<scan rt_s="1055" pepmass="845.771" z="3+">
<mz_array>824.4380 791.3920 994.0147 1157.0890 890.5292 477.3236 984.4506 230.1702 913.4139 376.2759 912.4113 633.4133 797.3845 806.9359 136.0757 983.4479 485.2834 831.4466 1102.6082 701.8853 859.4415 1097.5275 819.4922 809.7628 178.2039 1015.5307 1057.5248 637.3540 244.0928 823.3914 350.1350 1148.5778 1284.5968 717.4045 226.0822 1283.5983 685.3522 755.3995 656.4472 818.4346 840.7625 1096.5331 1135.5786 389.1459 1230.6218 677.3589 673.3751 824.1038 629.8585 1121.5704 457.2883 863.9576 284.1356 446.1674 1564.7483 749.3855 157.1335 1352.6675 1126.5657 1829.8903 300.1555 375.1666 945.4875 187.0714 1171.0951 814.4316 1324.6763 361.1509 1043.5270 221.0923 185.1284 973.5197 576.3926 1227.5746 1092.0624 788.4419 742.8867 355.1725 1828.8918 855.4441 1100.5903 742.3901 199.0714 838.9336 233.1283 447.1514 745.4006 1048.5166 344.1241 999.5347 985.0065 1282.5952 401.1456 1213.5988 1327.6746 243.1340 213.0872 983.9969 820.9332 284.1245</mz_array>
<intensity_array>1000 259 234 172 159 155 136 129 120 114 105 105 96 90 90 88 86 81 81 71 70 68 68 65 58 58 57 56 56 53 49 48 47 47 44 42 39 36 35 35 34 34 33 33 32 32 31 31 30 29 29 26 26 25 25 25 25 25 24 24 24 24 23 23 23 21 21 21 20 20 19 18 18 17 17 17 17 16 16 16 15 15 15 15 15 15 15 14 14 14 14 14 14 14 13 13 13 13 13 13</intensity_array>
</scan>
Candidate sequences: {"IASGRPYNPSM(+15.99)SRPDAWGVTK(+229.16)": "99%"}
Chemical formula: C108[13C]4H176N31[15N]O33S
Monoisotopic mass: 2534.2903 Da
Explained intensity: 48%
Bonds covered: 14 of 20
Protein match: Betaine--homocysteine S-methyltransferase 1 (Bhmt, O35490)
Position in protein: 357-377
Taxon: Mus musculus
Order not fixed by the main ion series: I1-A2, S3-R5, P6-Y7, P9-S10, P14-D15
Peak annotations:
136.0757: Y immonium
157.1335: a(2)
185.1284: b(2)
230.1702: tag ion
284.1245: internal PDA
375.1666: internal PYN
376.2759: y(1)
446.1674: internal NPSM(+15.99)
457.2883: a(5)
477.3236: y(2)
485.2834: b(5)
576.3926: y(3)
629.8585: y(9)++
633.4133: y(4)
673.3751: y(10)++
717.4045: a(7)
745.4006: b(7)
806.9359: y(13)-CH4SO++
819.4922: y(5)
823.3914: b(15)++
824.4380: prec-CH4SO+++
831.4466: a(8)
838.9336: y(13)++
859.4415: b(8)
890.5292: y(6)
1015.5307: a(10)
1043.5270: b(10)
1102.6082: y(8)
1126.5657: b(11)-CH4SO
1213.5988: b(12)-CH4SO

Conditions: The biological source of the sample is Mus musculus. Protease: trypsin. The peptide ions were fragmented by HCD; the mass spectrometer was Orbitrap Fusion Lumos.